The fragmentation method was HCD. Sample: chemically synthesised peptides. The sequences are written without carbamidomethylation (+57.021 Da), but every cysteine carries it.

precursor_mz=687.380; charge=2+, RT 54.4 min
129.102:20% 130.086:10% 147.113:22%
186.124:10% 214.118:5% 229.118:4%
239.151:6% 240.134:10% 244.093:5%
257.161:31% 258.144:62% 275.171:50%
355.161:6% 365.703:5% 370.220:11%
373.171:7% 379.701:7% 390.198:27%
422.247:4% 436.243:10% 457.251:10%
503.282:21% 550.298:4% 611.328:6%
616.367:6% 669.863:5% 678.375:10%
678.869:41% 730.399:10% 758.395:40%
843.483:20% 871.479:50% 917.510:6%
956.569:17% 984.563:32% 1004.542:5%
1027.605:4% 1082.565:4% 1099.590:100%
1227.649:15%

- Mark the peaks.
  y1 +K = 147.11; y2 +Q = 275.17; y3 +D = 390.20; y4 +L = 503.28; y5 +I = 616.37; y8 +PGF = 917.51; y9 +S = 1004.54; b2 +NV = 214.12; b3 +R = 370.22; b4 +S = 457.25; b6 +PG = 611.33; b7 +F = 758.40; b7(2+) = 379.70; b8 +I = 871.48; b8(2+) = 436.24; b9 +L = 984.56; b10 +D = 1099.59; b10(2+) = 550.30; b11 +Q = 1227.65; y1-H2O = 129.10; y1-NH3 = 130.09; y2-H2O = 257.16; y2-NH3 = 258.14; y3-NH3 = 373.17; b10-NH3 = 1082.57; a2 = 186.12; a7 = 730.40; a8 = 843.48; a9 = 956.57; precursor-H2O(2+) = 678.38; precursor-NH3(2+) = 678.87; internal LD = 229.12; internal DQ = 244.09

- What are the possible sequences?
  NVRSPGFILDQK (very high)

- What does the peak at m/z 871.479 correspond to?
  The identity of the m/z 871.479 peak is b8: the first 8 residues (NVRSPGFI), charge 1+.

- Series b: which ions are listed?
  b2, b3, b4, b6, b7, b8, b9, b10 and b11.

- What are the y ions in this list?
  y1, y2, y3, y4, y5, y8 and y9.

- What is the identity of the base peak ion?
  That peak, m/z 1099.590, is b10: the first 10 residues (NVRSPGFILD), charge 1+.